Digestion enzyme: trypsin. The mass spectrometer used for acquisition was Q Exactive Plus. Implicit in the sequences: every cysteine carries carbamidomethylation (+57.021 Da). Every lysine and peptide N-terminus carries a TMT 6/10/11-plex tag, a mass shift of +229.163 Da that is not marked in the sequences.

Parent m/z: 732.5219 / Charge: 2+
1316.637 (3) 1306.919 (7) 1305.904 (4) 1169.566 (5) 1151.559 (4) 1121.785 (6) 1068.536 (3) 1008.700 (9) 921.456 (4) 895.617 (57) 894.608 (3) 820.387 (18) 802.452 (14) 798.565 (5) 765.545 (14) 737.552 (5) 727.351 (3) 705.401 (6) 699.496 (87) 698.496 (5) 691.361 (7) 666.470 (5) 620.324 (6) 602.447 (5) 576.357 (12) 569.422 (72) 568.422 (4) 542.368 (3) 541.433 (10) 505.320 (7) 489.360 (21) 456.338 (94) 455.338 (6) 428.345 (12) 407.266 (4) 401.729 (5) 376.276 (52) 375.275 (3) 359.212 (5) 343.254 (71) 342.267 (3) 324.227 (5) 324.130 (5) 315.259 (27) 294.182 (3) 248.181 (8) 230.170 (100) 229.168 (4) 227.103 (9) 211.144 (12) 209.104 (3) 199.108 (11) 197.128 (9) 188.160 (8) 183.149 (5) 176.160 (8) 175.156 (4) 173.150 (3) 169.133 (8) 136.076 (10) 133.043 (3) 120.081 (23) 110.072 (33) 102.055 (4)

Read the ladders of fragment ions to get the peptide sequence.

The precursor is at m/z 732.5219, its charge is 2+, and its neutral mass is 1463.029 Da.

y series from the C-terminal end, starting value H2O + H+ (19.018):
y1 376.276: +357.258 = K(+229.16)
y2 489.360: +113.084 = L/I
y3 602.447: +113.087 = L/I
y4 699.496: +97.049 = P
y5 798.565: +99.069 = V
y6 895.617: +97.052 = P
y7 1008.700: +113.083 = L/I
y8 1121.785: +113.085 = L/I
Whole peptide (MH+) minus the last y ion: 342.25 = L/I with the terminal +229.16

From the N-terminus, the b series, with one proton (1.007) as its origin:
b1 343.254: +342.247 = L/I with the terminal +229.16
b2 456.338: +113.084 = L/I
b3 569.422: +113.084 = L/I
b4 666.470: +97.048 = P
b5 765.545: +99.075 = V

Matched to LLLPVPLLK, 1463.026 Da calc. The steps do not tell L from I, so the letters chosen there are not shown by the ladders.

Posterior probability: 0.99
Marked peaks: 169.133 [internal PV-CO] | 183.149 [internal LP-CO] | 197.128 [internal PV] | 211.144 [internal LP] | 230.170 [tag ion] | 294.182 [internal PVP] | 315.259 [a1+] | 324.227 [internal LLP] | 343.254 [b1+] | 376.276 [y1+] | 407.266 [internal LPVP] | 428.345 [a2+] | 456.338 [b2+] | 489.360 [y2+] | 541.433 [a3+] | 569.422 [b3+] | 602.447 [y3+] | 666.470 [b4+] | 699.496 [y4+] | 737.552 [a5+] | 765.545 [b5+] | 798.565 [y5+] | 895.617 [y6+] | 1008.700 [y7+] | 1121.785 [y8+]